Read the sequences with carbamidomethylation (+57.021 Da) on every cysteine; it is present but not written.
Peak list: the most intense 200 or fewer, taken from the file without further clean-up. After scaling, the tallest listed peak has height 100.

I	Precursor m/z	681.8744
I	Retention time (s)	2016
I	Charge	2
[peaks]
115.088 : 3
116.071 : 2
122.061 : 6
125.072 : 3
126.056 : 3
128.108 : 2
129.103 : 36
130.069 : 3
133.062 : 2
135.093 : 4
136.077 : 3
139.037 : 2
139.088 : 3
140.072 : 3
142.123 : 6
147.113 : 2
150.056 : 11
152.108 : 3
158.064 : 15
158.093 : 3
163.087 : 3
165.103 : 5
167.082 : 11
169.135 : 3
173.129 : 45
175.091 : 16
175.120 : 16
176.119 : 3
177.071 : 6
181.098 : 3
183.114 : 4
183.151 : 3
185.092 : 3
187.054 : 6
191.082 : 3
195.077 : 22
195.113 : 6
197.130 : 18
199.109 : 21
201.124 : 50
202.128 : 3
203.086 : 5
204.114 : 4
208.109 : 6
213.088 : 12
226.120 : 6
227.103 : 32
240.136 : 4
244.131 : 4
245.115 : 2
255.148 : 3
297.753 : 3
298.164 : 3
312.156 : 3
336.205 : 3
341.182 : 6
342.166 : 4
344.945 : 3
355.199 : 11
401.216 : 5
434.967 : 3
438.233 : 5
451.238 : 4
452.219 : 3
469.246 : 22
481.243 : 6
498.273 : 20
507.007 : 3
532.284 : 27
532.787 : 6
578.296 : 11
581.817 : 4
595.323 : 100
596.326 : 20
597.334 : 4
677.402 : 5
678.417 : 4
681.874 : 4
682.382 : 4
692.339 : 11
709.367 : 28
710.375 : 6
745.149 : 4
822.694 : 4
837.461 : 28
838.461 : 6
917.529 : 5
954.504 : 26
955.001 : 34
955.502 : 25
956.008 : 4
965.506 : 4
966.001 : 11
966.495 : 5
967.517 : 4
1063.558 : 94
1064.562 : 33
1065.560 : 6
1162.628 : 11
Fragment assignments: 175.120 [y1 +R]; 401.216 [y3 +PE]; 498.273 [y4 +P]; 595.323 [y5 +P]; 709.367 [y6 +N]; 837.461 [y7 +K]; 1063.558 [y9 +PE]; 532.284 [y9²⁺]; 1162.628 [y10 +V]; 581.817 [y10²⁺]; 201.124 [b2 +TV]; 158.093 [y1-NH3]; 481.243 [y4-NH3]; 578.296 [y5-NH3]; 692.339 [y6-NH3]; 183.114 [b2-H2O]; 173.129 [a2]; 681.874 [precursor²⁺]; 169.135 [internal VP-CO]; 195.113 [internal PP]; 197.130 [internal VP]; 199.109 [internal PE-CO]; 227.103 [internal PE]; 355.199 [internal PEK]; 469.246 [internal PEKN]; 202.128 [b2+i]; 532.787 [y9²⁺+i]; 596.326 [y5+i]; 597.334 [y5+2i]; 682.382 [precursor²⁺+i]; 710.375 [y6+i]; 838.461 [y7+i]; 1064.562 [y9+i]; 1065.560 [y9+2i]
Sequence: TVVPEKNPPPER
Match confidence: 99%
Mods: none | Chemical formula: C60H99N17O19 | Error: +2.9 ppm | Explained intensity: 61% | Cleavages seen: 8 of 11 | Species: Homo sapiens | Measured neutral mass: 1361.734 Da

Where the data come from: The sample was taken from Homo sapiens. Fragmentation technique: HCD.